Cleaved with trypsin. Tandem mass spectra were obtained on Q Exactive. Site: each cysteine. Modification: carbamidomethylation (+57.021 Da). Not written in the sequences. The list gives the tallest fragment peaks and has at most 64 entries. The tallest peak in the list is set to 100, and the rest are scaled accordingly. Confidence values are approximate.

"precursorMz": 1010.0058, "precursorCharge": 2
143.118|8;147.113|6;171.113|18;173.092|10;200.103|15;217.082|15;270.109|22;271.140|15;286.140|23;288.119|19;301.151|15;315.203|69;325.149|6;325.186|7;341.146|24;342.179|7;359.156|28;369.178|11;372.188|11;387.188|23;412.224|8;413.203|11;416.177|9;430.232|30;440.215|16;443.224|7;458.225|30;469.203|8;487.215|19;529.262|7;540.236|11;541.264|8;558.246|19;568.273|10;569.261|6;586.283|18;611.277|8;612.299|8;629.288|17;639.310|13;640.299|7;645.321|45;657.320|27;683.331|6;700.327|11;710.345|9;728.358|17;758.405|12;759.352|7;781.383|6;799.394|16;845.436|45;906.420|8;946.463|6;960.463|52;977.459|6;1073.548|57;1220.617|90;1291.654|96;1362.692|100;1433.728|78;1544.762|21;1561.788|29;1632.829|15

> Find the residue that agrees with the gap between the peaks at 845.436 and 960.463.
The difference is 115.027, which corresponds to aspartate (D), residue mass 115.027.

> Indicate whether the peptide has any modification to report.
No, none to report.

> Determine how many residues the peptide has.
It has 20 residues.

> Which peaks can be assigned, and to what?
147.113 [y1], 315.203 [y3], 430.232 [y4], 645.321 [y6], 758.405 [y7], 845.436 [y8], 960.463 [y9], 1073.548 [y10], 1220.617 [y11], 1291.654 [y12], 1362.692 [y13], 1433.728 [y14], 1561.788 [y15], 1632.829 [y16], 171.113 [b2], 286.140 [b3], 387.188 [b4], 458.225 [b5], 586.283 [b6], 657.320 [b7], 728.358 [b8], 799.394 [b9], 946.463 [b10], 412.224 [y4-H2O], 413.203 [y4-NH3], 541.264 [y5-NH3], 1544.762 [y15-NH3], 369.178 [b4-H2O], 440.215 [b5-H2O], 568.273 [b6-H2O], 569.261 [b6-NH3], 639.310 [b7-H2O], 640.299 [b7-NH3], 710.345 [b8-H2O], 143.118 [a2], 173.092 [TA internal], 200.103 [AQ internal], 217.082 [DT internal], 270.109 [ADT-H2O internal], 271.140 [AQA internal], 288.119 [ADT internal], 301.151 [TAQ internal], 341.146 [QDP internal], 342.179 [AQAA internal], 359.156 [ADTA internal], 372.188 [TAQA internal], 416.177 [DTAQ internal]

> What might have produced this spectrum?
VADTAQAAAFLDSLSQDPAK, very strong

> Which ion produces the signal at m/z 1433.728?
The peak at m/z 1433.728 is assigned to y14, which represents the last 14 residues (AAAFLDSLSQDPAK), charge 1+.

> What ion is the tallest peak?
Assignment for m/z 1362.692: y13, i.e. the last 13 residues (AAFLDSLSQDPAK), charge 1+.

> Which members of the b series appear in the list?
b2, b3, b4, b5, b6, b7, b8, b9 and b10.